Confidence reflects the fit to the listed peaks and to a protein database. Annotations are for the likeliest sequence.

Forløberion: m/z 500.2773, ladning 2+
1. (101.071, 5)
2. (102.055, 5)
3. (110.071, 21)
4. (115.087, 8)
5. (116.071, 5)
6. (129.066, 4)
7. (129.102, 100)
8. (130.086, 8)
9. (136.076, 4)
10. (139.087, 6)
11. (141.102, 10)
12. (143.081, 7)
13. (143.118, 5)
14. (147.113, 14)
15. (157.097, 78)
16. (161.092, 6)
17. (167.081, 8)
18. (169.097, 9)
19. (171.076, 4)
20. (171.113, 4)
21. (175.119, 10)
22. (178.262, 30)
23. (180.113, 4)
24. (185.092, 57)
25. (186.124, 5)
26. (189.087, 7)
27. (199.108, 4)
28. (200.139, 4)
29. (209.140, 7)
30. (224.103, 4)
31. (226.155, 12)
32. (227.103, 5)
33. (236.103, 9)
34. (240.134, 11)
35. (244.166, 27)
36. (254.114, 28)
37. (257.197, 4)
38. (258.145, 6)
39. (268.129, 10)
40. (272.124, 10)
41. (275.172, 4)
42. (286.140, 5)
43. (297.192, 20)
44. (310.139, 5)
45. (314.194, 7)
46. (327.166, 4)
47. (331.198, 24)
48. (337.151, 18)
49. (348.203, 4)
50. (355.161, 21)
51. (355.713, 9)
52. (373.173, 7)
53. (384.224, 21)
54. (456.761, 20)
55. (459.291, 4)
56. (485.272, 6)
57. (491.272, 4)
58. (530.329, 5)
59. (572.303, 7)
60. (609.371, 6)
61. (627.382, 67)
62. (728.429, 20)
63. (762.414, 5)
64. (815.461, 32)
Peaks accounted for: {"129.10": "y1-H2O", "130.09": "y1-NH3", "141.10": "internal-PA-CO", "147.11": "y1", "157.10": "a2", "161.09": "internal-ST-CO", "167.08": "b2-H2O", "169.10": "internal-PA", "171.08": "internal-ST-H2O", "171.11": "internal-TP-CO", "185.09": "b2", "189.09": "internal-ST", "199.11": "internal-TP", "200.14": "internal-AK", "226.16": "y2-H2O", "244.17": "y2", "254.11": "b3-H2O", "268.13": "internal-PST-H2O", "272.12": "b3", "286.14": "internal-PST", "297.19": "internal-PAK", "314.19": "y6^2", "331.20": "y3", "355.16": "b4-H2O", "355.71": "y7-H2O^2", "373.17": "b4", "384.22": "internal-PAKS", "456.76": "y9^2", "459.29": "y4", "491.27": "p-H2O^2", "530.33": "y5", "609.37": "y6-H2O", "627.38": "y6", "728.43": "y7", "815.46": "y8"}
Proposed sequence: SPSTPAKSPK
Probability correct: 0.99
Alternative assignments: none
Chemical formula: C43H74N12O15; Theoretical neutral mass: 998.5397 Da; Precursor error: +0.4 ppm; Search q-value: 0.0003; Protein: Myb-binding protein 1A (MYBBP1A, Q9BQG0); Protein's organism: Homo sapiens; Observed mass: 998.540 Da

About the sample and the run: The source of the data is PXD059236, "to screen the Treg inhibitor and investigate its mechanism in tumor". The origin of the sample is Homo sapiens. Sample conditions: strain: HEK293T expressing RUNX1-Clu-Myc; genotype: overexpression of RUNX1-Clu-Myc; treatment: MG132 then Lanatoside C; dose: MG132 5 µM; time: MG132 1 h, then Lanatoside C 6 h. Digestion was done with trypsin. MS2 spectra: HCD, acquired on Orbitrap Fusion Lumos.